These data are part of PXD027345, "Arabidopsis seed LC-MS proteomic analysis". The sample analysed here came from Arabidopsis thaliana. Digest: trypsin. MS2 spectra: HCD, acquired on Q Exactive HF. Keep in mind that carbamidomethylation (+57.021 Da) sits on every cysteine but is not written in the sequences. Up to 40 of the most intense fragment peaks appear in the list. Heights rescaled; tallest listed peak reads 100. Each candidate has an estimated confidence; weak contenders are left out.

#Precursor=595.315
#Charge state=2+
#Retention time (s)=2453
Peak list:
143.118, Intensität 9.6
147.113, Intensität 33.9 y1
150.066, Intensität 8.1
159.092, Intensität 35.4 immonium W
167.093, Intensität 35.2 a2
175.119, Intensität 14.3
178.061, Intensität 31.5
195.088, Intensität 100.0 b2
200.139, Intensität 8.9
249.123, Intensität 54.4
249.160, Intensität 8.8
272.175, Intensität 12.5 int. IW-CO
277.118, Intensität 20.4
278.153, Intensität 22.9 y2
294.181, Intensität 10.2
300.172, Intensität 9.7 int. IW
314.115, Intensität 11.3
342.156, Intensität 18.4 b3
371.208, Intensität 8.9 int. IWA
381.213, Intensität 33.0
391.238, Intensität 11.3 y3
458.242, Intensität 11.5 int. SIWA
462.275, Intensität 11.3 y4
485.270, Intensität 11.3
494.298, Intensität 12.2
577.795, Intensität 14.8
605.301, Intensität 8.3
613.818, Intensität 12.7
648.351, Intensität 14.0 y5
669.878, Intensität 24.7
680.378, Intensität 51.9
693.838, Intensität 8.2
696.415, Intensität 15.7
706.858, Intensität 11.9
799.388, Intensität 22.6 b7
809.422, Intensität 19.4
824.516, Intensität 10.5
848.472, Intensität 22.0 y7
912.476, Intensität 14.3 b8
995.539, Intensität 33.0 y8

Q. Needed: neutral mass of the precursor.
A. Applying (m/z − 1.00728) × 2 yields 1188.615 Da.

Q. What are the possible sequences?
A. GHFSIWALMK, 99%